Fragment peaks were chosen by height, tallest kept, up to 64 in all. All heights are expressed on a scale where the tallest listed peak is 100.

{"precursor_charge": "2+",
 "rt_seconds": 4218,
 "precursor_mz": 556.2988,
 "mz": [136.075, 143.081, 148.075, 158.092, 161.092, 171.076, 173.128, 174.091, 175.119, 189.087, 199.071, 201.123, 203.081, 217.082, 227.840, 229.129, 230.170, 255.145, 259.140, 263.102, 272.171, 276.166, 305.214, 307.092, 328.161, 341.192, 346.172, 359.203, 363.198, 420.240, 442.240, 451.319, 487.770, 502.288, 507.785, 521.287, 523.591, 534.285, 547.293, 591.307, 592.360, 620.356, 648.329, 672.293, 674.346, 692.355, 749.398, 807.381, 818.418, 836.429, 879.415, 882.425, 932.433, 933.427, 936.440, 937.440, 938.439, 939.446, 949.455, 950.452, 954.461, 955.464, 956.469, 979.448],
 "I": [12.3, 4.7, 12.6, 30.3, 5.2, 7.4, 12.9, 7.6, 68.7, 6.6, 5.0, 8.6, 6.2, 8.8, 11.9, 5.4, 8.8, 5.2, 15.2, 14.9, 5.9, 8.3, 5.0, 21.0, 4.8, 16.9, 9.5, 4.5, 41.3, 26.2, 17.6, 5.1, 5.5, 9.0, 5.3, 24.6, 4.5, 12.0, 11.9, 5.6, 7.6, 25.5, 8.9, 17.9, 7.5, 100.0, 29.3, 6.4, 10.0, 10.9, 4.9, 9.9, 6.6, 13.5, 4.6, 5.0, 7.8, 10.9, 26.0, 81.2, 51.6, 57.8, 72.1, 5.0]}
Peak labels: 158.092 is y1-NH3+, 175.119 is y1+, 259.140 is y2-NH3+, 276.166 is y2+, 305.214 is whole tag, 346.172 is y3-NH3+, 363.198 is y3+, 420.240 is b1+, 521.287 is b2+, 547.293 is precursor-H2O++, 591.307 is y5+, 592.360 is a3+, 620.356 is b3+, 674.346 is y6-H2O+, 692.355 is y6+, 749.398 is b4+, 818.418 is b5-H2O+, 836.429 is b5+
What it could be:
* [TMTpro]-DTVESTR | confident
Share of listed intensity explained: 40% | Protein's organism: Homo sapiens | Observed mass: 1110.583 Da

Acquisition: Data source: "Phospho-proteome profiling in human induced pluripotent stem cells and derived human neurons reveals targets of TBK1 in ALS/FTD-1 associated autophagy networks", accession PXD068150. Sample source (organism): Homo sapiens. Experimental condition: method: TMTpro 18-plex, Orbitrap HCD MS2. Protease used: trypsin. The data were collected using HCD fragmentation.